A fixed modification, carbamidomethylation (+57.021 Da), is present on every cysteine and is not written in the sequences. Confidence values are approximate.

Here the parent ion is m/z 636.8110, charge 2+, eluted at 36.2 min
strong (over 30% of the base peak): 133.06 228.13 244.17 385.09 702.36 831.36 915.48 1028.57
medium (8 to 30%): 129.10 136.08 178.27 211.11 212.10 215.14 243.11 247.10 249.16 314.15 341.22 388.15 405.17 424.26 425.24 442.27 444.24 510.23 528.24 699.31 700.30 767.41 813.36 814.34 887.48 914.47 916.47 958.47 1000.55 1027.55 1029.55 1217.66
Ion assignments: 133.06 y1 +N, 247.10 y2 +N, 405.17 y4 +TG, 831.36 y9, 228.13 b2 +LN, 341.22 b3 +I, 442.27 b4 +T, 388.15 y4-NH3, 813.36 y9-H2O, 814.34 y9-NH3, 211.11 b2-NH3, 424.26 b4-H2O, 425.24 b4-NH3, 528.24 int PNSGAT
Candidate: LNITPNSGATGNN [high, 99%]
Modifications: none; Molecular formula: C51H85N17O21; Precursor mass error: -2.5 ppm; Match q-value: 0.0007; Source protein: Protein NDRG1 (Ndrg1, Q62433); Residues: 372-384; Specificity: one end was not made by the enzyme; Residues whose order the peaks leave open: L1-N2, P5-A9, T10-G11

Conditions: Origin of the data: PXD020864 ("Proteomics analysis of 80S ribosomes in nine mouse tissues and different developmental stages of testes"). In terms of species, the sample is from Mus musculus. Experimental condition: material: kidney; time: adult; extract: 80S ribosome (monosome) proteins. Protein cleavage by trypsin. Fragment spectra were generated by HCD and measured on Orbitrap Fusion Lumos.